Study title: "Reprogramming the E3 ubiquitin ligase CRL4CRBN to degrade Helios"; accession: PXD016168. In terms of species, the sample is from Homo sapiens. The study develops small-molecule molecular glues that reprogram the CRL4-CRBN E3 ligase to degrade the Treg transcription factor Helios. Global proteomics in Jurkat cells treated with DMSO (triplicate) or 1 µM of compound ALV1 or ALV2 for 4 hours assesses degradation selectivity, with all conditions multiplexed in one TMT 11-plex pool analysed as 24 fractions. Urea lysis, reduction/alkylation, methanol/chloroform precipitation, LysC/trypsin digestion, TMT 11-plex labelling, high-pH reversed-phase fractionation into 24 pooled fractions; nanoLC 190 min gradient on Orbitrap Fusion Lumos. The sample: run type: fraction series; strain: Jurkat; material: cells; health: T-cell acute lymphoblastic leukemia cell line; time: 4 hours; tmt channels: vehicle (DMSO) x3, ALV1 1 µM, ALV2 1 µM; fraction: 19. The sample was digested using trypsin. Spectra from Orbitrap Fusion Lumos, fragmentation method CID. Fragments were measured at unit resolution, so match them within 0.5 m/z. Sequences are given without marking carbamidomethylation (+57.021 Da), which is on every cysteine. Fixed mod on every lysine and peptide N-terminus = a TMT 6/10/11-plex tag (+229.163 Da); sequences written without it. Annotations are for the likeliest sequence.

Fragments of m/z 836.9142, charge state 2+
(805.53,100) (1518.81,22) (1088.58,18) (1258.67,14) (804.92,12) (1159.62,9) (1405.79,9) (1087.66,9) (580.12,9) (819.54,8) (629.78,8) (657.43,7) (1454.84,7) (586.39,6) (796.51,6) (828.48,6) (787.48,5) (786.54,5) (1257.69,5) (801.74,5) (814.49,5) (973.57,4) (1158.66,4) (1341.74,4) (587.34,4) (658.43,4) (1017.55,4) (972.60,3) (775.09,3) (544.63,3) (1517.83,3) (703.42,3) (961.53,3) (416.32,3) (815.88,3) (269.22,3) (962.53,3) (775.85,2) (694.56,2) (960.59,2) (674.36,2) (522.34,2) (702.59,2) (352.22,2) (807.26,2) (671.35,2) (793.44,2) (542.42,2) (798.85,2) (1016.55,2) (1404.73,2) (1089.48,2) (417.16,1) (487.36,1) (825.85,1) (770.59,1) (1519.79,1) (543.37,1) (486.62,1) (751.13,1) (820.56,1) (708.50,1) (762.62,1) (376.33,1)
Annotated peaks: y2+ = 269.22 | y3+ = 416.32 | y5+ = 586.39 | b3+ = 542.42 | b4+ = 657.43 | b5+ = 786.54 | b6+ = 972.60 | b7+ = 1087.66 | b8+ = 1158.66 | b9+ = 1257.69 | b10+ = 1404.73 | b11+ = 1517.83 | b4+ 13C = 658.43
Candidate: ALQDEWDAVM[Oxidation]LH
Confidence: 90%
Elemental formula: C71[13C]4H114N17[15N]O23S | Monoisotopic mass: 1671.8129 Da | Precursor error: +0.5 ppm | Explained intensity: 15% | Bonds covered: 9 of 11 | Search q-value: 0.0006 | Neutral mass: 1671.814 Da | Specificity: one end was not made by the enzyme